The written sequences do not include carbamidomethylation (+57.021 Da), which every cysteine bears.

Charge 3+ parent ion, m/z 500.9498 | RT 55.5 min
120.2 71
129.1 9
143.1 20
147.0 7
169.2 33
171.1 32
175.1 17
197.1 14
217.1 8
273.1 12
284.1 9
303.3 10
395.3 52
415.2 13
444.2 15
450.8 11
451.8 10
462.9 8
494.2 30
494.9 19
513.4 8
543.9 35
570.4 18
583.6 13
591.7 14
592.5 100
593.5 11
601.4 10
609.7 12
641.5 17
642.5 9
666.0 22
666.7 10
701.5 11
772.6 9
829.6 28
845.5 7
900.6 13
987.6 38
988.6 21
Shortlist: {"VAFPVSAGMAGPLKR": "99%"}
Calculated mass: 1499.8283 Da
Precursor mass error: -0.5 ppm
Explained intensity: 73%
Bonds covered: 13 of 14
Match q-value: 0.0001
Order not fixed by the main ion series: P12-L13
What each peak is: [(175.1, "y1"), (303.3, "y2"), (513.4, "y4"), (570.4, "y5"), (641.5, "y6"), (772.6, "y7"), (829.6, "y8"), (900.6, "y9"), (450.8, "y9 2+"), (987.6, "y10"), (494.2, "y10 2+"), (543.9, "y11 2+"), (592.5, "y12 2+"), (395.3, "y12 3+"), (666.0, "y13 2+"), (701.5, "y14 2+"), (171.1, "b2"), (601.4, "b6"), (583.6, "y12-H2O 2+"), (143.1, "a2"), (415.2, "b4 or y8 2+"), (120.2, "imm F"), (642.5, "y6 13C")]

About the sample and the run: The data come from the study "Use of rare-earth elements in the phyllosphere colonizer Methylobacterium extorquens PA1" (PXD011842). Sample: Methylorubrum extorquens PA1. Experimental condition: strain: PA1; material: bacterial cells. Protease: trypsin. Measured on Orbitrap Fusion (HCD). MS2 resolution: low (0.5 m/z tolerance).